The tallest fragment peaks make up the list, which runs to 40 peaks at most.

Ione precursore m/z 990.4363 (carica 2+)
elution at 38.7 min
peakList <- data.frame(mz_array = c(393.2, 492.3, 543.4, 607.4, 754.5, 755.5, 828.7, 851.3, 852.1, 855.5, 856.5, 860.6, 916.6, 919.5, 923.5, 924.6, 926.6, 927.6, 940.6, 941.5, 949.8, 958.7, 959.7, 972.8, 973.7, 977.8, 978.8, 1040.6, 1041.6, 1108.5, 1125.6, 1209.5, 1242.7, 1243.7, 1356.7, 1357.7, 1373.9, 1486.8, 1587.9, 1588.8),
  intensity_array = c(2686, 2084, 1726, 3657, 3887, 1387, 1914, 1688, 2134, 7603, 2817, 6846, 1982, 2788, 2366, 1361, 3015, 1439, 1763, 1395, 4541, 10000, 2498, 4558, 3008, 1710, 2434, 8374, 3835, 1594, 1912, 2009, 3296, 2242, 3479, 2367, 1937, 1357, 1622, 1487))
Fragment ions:
y(3) +AM[+15.9949]R	393.2
y(4) +V	492.3
y(5) +D	607.4
y(6) +F	754.5
y(7) +T	855.5
y(8) +A	926.6
y(10) +GG	1040.6
y(15)^2+	860.6
b(7)	940.6
b(10) +GGA	1125.6
b(14)	1587.9
b(7)-NH3	923.5
b(10)-NH3	1108.5
b(11)-NH3	1209.5
y(6) M+1	755.5
y(7) M+1	856.5
b(7)-NH3 M+1	924.6
y(8) M+1	927.6
y(10) M+1	1041.6
b(14) M+1	1588.8
Possible peptides:
- LFSMENW[+31.9898]GGATFDVAM[+15.9949]R	45%
- LFSM[+31.9898]ENWGGATFDVAM[+15.9949]R	40%
From protein: Pyruvate carboxylase, mitochondrial (PC, P11498)
Position in protein: 601-617
Taxon: Homo sapiens
Precursor neutral mass: 1978.858 Da

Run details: Sampled organism(s): Homo sapiens. The sample: strain: HEK293T; material: cells; treatment: bait: MALAT1-targeting guide RNA; method: CARPID proximity labelling, LC-MS/MS. Peptides were generated by digestion with trypsin. Fragment m/z values are accurate only to about 0.5.